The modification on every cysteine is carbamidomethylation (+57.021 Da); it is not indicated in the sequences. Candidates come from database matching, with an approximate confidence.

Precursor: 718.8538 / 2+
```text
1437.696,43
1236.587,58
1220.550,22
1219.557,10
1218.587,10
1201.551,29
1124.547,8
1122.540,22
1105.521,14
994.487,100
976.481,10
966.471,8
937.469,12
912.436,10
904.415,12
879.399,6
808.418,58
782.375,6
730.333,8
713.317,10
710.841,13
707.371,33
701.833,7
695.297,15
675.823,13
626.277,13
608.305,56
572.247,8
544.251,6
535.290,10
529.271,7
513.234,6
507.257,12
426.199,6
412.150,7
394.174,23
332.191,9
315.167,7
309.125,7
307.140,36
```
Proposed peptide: SINQGETVTISCK (confidence 0.99)
PTMs: only the fixed ones; Calculated mass: 1435.6977 Da; Error: -3.2 ppm; Matched intensity: 66%; Bond coverage: 10 of 12; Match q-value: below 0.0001; Residues the ladder does not order: S1-I2, C12-K13
Peaks accounted for: y9 994.487, y7 808.418, y11 1236.587, y5 608.305, y2 307.140, y6 707.371, y3 394.174, y10 1122.540, y10-17 1105.521, y4 507.257, y8 937.469, b7-17 713.317, y11-18 1218.587, y11-17 1219.557, b9-18 912.436, y9-18 976.481, b7 730.333, b3 315.167, b4-17 426.199

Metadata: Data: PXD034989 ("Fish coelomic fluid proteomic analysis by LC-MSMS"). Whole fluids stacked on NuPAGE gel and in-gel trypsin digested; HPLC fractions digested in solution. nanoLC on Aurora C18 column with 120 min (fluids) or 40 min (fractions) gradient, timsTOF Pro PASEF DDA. Digestion of the proteins employed trypsin. Which instrument? timsTOF Pro.